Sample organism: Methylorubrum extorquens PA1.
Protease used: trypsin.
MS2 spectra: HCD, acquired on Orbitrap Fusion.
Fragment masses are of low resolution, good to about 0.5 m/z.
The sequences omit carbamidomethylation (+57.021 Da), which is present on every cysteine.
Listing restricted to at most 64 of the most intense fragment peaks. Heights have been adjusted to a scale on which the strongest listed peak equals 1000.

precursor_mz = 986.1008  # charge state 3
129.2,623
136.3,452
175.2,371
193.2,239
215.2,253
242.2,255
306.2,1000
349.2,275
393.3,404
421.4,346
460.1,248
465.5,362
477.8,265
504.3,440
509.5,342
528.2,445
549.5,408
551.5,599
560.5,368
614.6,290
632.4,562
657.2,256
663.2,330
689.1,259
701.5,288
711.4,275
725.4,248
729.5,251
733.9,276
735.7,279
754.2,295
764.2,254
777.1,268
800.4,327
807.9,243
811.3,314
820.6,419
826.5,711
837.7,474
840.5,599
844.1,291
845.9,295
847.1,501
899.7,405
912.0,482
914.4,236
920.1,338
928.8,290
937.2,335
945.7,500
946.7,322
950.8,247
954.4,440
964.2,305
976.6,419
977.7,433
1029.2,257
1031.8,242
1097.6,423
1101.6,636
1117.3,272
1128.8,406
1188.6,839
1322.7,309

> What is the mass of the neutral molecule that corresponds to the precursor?
2955.281 Da [(m/z − 1.00728) × 3].

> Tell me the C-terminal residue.
R = arginine.

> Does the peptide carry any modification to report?
No modifications to list.

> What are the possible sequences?
LKDDAKEVTAGYECGMSFQNYQDMR
Estimated confidence: confident, 99%
Lower-ranked matches: nothing close

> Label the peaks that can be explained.
m/z 136.3: imm Y
m/z 175.2: y1
m/z 242.2: b2
m/z 306.2: y2
m/z 421.4: y3
m/z 477.8: y7++
m/z 549.5: y4
m/z 551.5: y8++
m/z 689.1: y11++
m/z 800.4: b7
m/z 826.5: y6
m/z 899.7: b8
m/z 928.8: b17++
m/z 954.4: y7
m/z 1101.6: y8
m/z 1128.8: b11
m/z 1188.6: y9

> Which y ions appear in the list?
y1, y2, y3, y4, y6, y7, y8, y9 and y11.